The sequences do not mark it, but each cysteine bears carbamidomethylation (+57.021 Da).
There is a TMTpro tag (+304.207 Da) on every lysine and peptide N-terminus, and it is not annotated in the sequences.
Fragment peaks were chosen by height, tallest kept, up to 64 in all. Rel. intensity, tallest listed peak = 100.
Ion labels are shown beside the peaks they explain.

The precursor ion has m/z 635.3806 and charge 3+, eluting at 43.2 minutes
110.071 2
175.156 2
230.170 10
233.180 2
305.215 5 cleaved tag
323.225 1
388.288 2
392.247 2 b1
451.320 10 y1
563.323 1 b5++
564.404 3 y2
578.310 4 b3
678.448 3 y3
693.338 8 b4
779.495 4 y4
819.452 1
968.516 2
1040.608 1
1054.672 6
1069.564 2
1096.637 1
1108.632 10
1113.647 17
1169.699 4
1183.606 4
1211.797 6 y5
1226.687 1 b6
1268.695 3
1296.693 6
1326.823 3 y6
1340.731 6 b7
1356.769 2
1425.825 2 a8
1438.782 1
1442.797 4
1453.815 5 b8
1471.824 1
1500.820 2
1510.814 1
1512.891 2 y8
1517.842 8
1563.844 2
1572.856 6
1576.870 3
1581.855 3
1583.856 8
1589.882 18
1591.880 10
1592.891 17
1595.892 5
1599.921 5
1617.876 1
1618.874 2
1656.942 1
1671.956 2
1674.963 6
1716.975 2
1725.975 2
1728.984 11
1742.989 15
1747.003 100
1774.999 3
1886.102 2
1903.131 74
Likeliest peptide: SADDKTNIK 90%
Chemical formula: C64[13C]21H145N15[15N]6O26; Mass error: +0.2 ppm; Share of listed intensity explained: 14%; Observed mass: 1903.120 Da; Residues the ladder does not order: A2-D3

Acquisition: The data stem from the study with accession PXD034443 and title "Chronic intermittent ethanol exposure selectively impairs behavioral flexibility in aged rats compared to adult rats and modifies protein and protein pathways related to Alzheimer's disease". This sample is of Rattus norvegicus origin. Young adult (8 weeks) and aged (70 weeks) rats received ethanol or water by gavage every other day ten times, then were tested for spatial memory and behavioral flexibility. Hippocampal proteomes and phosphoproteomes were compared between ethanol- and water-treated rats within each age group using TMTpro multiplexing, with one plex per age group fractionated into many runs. The sample: material: hippocampus; time: young adult (8 weeks old at start); tmt mix: ethanol gavage and water gavage rats; fraction: 4. Proteolysis was carried out with trypsin. The peptides were measured on Q Exactive HF.